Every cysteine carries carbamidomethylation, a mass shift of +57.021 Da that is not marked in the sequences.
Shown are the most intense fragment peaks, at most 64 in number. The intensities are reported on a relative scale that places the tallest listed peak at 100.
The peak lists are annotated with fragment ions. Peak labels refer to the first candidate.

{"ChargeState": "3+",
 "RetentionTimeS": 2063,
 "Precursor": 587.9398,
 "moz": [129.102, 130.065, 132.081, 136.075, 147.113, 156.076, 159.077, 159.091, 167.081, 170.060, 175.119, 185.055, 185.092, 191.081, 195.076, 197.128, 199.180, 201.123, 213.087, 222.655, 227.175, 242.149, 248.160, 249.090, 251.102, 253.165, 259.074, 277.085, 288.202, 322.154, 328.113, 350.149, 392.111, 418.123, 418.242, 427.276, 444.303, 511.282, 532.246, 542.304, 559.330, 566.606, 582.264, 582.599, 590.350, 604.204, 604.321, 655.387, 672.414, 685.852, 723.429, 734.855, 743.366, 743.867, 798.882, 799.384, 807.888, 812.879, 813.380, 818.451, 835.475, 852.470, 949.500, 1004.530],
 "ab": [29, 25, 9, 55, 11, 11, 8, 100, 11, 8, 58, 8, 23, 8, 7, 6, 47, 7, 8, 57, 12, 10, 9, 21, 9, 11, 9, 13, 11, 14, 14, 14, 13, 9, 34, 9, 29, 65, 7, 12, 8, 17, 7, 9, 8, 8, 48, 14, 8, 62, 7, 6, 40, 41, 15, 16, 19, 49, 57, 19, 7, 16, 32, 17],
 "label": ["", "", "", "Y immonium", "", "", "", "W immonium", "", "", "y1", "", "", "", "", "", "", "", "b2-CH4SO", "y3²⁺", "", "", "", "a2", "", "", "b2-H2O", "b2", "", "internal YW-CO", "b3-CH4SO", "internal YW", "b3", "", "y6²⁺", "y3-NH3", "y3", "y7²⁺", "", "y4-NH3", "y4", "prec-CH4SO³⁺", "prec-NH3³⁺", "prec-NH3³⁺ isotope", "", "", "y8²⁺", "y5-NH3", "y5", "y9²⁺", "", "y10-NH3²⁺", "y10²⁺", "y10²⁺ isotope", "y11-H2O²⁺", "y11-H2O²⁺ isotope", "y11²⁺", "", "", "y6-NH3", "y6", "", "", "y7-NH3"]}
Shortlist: {"M[Oxidation]EDYWWYLDLRR": "99%"}
Formula: C82H112N20O22S
Monoisotopic mass: 1760.7981 Da
Matched intensity: 65%
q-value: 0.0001
Protein's organism: Acetivibrio thermocellus
Observed mass: 1760.798 Da
Stretches of unproven order: L10-R11

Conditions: Digest: trypsin. For these measurements the instrument was Q Exactive and fragmentation was done by HCD.